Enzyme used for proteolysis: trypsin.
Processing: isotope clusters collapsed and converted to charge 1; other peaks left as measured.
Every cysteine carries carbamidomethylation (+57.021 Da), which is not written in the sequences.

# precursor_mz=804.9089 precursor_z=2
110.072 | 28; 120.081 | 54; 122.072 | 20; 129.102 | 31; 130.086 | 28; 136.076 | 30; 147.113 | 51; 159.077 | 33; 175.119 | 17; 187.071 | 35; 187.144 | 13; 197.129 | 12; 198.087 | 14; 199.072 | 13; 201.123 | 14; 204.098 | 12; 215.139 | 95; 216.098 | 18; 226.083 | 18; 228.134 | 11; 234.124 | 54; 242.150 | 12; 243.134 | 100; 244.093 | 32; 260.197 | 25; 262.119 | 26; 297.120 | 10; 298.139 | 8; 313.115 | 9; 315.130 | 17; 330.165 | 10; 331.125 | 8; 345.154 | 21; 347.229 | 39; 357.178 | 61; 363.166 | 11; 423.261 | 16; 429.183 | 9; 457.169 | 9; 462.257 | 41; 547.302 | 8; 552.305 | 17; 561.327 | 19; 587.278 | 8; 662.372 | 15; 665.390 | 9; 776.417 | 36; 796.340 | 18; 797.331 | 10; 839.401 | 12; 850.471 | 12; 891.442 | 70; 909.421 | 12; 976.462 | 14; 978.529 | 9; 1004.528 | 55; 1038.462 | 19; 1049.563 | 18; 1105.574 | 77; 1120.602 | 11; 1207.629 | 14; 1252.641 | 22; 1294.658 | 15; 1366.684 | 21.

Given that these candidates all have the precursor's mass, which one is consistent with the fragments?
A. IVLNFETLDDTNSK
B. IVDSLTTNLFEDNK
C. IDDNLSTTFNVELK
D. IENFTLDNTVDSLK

D, sequence IENFTLDNTVDSLK. Matched ions (b and y): 1 for A, 1 for B, 3 for C and 14 for D.

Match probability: 0.99
Peak annotations:
  243.134 b(2)
  215.139 a(2)
  1105.574 y(10)
  891.442 y(8)
  357.178 b(3)
  1004.528 y(9)
  120.081 imm F
  234.124 NF-CO internal
  147.113 y(1)
  462.257 y(4)
  347.229 y(3)
  776.417 y(7)
  244.093 EN internal
  129.102 y(1)-H2O
  130.086 y(1)-NH3
  262.119 NF internal
  260.197 y(2)
  1252.641 y(11)
  345.154 NFT-H2O internal
  1366.684 y(12)
  561.327 y(5)
  216.098 NT internal
  226.083 EN-H2O internal
  662.372 y(6)
  201.123 TV internal
  198.087 NT-H2O internal
  363.166 NFT internal
  330.165 TLD internal
  313.115 DNT-H2O internal
  587.278 b(5)-H2O
  331.125 DNT internal